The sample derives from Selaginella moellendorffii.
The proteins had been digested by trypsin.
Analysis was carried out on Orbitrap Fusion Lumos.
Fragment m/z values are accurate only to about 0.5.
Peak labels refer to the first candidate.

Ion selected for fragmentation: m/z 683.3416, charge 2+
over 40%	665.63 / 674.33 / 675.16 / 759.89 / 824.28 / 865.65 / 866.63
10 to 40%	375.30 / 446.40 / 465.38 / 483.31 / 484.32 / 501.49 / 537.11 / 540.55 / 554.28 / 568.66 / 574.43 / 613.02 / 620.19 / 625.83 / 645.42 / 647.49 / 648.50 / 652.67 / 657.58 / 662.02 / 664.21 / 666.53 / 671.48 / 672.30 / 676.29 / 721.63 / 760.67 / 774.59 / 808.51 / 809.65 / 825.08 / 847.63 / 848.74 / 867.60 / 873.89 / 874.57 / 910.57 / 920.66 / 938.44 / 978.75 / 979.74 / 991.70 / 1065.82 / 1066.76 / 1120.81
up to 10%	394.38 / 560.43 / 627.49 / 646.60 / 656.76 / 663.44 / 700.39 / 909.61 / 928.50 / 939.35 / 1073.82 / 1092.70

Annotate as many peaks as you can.
- 375.30: y3 +EAR
- 446.40: y4 +A
- 574.43: y5 +Q
- 721.63: y6 +F
- 808.51: y7 +S
- 865.65: y8 +G
- 978.75: y9 +L
- 1065.82: y10 +S
- 501.49: b6
- 645.42: b8 +GS
- 920.66: b10 +FQ
- 991.70: b11 +A
- 1120.81: b12 +E
- 483.31: b6-H2O
- 540.55: b7-H2O
- 627.49: b8-H2O
- 774.59: b9-H2O
- 674.33: parent-H2O++
- 1066.76: y10 iso1

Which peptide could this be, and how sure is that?
GATASLGSFQAEAR
How sure: 99%

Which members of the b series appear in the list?
b6, b8, b10, b11 and b12.

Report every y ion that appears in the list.
y3, y4, y5, y6, y7, y8, y9 and y10.